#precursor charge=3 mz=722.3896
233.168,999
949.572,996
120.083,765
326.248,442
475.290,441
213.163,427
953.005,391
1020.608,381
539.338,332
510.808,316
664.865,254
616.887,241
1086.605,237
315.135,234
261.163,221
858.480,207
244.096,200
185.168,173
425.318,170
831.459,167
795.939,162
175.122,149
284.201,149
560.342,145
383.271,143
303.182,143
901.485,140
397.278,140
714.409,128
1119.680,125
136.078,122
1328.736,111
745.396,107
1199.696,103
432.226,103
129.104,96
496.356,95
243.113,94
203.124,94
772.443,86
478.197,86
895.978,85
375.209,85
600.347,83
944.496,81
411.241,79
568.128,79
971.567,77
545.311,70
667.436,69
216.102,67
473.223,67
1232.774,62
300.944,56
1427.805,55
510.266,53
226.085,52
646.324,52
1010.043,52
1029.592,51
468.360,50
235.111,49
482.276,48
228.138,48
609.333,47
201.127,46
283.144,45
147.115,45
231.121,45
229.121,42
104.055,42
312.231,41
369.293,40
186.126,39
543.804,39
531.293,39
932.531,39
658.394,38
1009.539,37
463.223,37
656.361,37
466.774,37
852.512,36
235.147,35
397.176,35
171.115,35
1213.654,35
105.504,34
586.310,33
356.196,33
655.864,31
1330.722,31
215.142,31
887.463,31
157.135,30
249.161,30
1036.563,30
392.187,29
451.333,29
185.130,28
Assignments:
175.122,y1
303.182,y2
432.226,y3
545.311,y4
658.394,y5
772.443,y6
901.485,y7
1029.592,y8
1086.605,y9
543.804,y9(2+)
1199.696,y10
600.347,y10(2+)
1328.736,y11
664.865,y11(2+)
1427.805,y12
714.409,y12(2+)
795.939,y13(2+)
831.459,y14(2+)
895.978,y15(2+)
953.005,y16(2+)
1009.539,y17(2+)
261.163,b2
375.209,b3
655.864,y11-18(2+)
656.361,y11-17(2+)
887.463,y15-17(2+)
944.496,y16-17(2+)
233.168,a2
315.135,internal-NEA
392.187,internal-YVE
463.223,internal-EAYV
478.197,internal-NEAY
120.083,imm(F)
136.078,imm(Y)
1010.043,y17(2+) 13C
Candidate: FINEAYVELGKENLIEQR [0.99]
Chemical formula: C97H153N25O31
Matched intensity: 42%
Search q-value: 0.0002
Order not shown by the fragments: none
Another precursor seems to contribute: MVNQIIVDELNR, charge 2, m/z 722.40; its peaks: b2 231.121, b4 473.223, y4 531.293, b5 586.310, y5 646.324, y6 745.396, y7 858.480, y8 971.567

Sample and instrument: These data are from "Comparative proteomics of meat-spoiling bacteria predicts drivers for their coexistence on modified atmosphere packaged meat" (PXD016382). Digestion was done with trypsin. For these measurements the instrument was Q Exactive HF-X and fragmentation was done by HCD.